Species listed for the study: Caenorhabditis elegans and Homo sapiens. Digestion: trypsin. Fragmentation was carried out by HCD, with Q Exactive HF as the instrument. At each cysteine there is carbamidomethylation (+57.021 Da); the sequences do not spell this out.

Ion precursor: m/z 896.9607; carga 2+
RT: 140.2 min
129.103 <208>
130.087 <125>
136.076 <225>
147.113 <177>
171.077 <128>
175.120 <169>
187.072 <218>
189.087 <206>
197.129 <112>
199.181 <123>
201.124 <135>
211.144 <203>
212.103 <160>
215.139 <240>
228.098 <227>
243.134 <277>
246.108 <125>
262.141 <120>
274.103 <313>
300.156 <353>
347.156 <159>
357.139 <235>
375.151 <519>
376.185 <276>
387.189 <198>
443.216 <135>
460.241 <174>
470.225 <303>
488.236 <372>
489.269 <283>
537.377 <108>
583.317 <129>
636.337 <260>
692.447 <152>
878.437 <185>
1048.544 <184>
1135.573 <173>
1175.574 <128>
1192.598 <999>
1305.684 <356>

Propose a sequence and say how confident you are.
#1 TSGELIGSGLNQFLNDK (99%)

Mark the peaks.
147.113 y1, 262.141 y2, 376.185 y3, 489.269 y4, 636.337 y5, 878.437 y7, 1048.544 y9, 1135.573 y10, 1192.598 y11, 1305.684 y12, 189.087 b2, 246.108 b3, 375.151 b4, 488.236 b5, 129.103 y1-H2O, 130.087 y1-NH3, 1175.574 y11-NH3, 171.077 b2-H2O, 228.098 b3-H2O, 357.139 b4-H2O, 470.225 b5-H2O, 347.156 a4, 460.241 a5, 187.072 internal GE, 215.139 internal EL-CO, 243.134 internal EL, 274.103 internal SGE, 300.156 internal GEL, 387.189 internal SGEL

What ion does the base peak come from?
At m/z 1192.598: y11, corresponding to the last 11 residues (GSGLNQFLNDK), charge 1+.